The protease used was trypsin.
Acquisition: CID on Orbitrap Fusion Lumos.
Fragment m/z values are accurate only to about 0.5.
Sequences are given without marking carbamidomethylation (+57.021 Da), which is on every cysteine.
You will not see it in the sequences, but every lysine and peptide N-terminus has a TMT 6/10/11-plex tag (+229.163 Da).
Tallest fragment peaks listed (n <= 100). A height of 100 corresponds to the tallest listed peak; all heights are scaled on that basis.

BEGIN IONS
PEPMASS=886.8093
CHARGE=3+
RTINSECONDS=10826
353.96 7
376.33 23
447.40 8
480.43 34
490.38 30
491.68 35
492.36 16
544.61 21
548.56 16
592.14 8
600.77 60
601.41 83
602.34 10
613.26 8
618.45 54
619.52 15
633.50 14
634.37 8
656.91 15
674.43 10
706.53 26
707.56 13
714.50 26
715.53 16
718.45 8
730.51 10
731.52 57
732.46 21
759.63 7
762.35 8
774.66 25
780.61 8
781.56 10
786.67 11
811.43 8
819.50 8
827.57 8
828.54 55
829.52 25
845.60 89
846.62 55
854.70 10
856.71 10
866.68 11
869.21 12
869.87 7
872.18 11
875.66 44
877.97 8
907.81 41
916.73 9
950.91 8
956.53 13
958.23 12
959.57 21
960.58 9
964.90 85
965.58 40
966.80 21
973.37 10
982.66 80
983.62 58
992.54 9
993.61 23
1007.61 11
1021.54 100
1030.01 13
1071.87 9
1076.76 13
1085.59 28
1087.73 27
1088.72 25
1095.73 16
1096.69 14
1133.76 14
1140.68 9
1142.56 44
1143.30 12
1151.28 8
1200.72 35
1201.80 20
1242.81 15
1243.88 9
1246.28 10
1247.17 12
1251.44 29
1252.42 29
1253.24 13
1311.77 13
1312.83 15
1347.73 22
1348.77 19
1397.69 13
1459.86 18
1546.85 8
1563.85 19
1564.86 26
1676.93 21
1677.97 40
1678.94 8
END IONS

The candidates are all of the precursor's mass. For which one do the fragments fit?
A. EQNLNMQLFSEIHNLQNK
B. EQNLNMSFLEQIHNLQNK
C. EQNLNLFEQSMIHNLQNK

A fits best.

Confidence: very high, 99%
Ions assigned: 376.33 = y1, 480.43 = b6(2+), 490.38 = y2, 548.56 = y7(2+), 601.41 = b3, 602.34 = b3 isotope, 618.45 = y3, 619.52 = y3 isotope, 674.43 = b9(2+), 714.50 = b4, 731.52 = y4, 732.46 = y4 isotope, 786.67 = y11(2+), 827.57 = y5-H2O, 828.54 = b5, 829.52 = b5 isotope, 845.60 = y5, 846.62 = y5 isotope, 907.81 = b13(2+), 959.57 = b6, 960.58 = b6 isotope, 964.90 = b14(2+), 965.58 = y6-NH3, 973.37 = y14(2+), 982.66 = y6, 983.62 = y6 isotope, 1087.73 = b7, 1095.73 = y7, 1096.69 = y7 isotope, 1142.56 = b17(2+), 1200.72 = b8, 1201.80 = b8 isotope, 1311.77 = y9, 1347.73 = b9, 1348.77 = b9 isotope, 1546.85 = b11-NH3, 1563.85 = b11, 1676.93 = b12